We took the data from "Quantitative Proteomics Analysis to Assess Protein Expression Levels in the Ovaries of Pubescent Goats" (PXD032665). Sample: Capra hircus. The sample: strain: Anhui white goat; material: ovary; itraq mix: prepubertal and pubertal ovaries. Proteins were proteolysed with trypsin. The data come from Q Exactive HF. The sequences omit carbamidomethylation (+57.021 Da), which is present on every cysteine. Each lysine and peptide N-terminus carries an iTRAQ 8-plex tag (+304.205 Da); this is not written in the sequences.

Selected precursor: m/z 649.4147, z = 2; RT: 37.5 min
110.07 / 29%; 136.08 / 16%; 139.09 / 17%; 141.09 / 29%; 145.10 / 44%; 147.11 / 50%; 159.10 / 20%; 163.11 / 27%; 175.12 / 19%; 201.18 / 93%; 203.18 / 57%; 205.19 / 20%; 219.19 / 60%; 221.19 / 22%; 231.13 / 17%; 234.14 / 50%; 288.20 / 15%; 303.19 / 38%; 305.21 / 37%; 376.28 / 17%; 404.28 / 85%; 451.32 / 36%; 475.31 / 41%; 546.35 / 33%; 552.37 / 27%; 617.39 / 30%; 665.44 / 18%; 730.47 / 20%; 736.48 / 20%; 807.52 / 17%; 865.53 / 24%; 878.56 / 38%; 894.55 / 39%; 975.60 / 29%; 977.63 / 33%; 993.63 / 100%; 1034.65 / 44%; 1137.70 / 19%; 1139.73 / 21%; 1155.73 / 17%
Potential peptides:
1. VAASLTK (99%)
PTMs: only the fixed ones | Elemental formula: C44[13C]14H104N14[15N]2O16 | Monoisotopic mass: 1296.8227 Da | Precursor error: -6.0 ppm | Explained intensity: 24% | Stretches of unproven order: none
Identified fragments: y(1) (451.32) | y(2) (552.37) | y(3) (665.44) | y(6) (894.55) | b(1) (404.28) | b(2) (475.31) | b(3) (546.35) | a(1) (376.28) | cleaved tag (305.21)